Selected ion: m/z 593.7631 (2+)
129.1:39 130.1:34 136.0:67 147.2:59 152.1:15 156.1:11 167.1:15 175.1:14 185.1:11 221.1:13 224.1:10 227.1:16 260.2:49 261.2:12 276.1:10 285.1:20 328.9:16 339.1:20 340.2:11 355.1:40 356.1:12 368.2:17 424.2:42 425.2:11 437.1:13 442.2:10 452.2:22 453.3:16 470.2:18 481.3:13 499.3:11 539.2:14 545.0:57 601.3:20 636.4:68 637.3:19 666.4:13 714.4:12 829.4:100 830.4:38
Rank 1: S(ph)REDMIDIK (near certain)
Matched intensity: 44% | Bonds covered: 2 of 8 | Order not shown by the fragments: S1-D7
Peak annotations:
y1-18 129.1
y1 147.2
y2 260.2
b3-98 355.1
b3-98 isotope 356.1
b4-98 470.2
parent-98^2+ 545.0
b5-98 601.3
b6-98 714.4
b7-98 829.4
b7-98 isotope 830.4

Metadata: The sample was prepared from Mus musculus. Mass spectrometer: Orbitrap Fusion Lumos. Fragment m/z values are accurate only to about 0.5.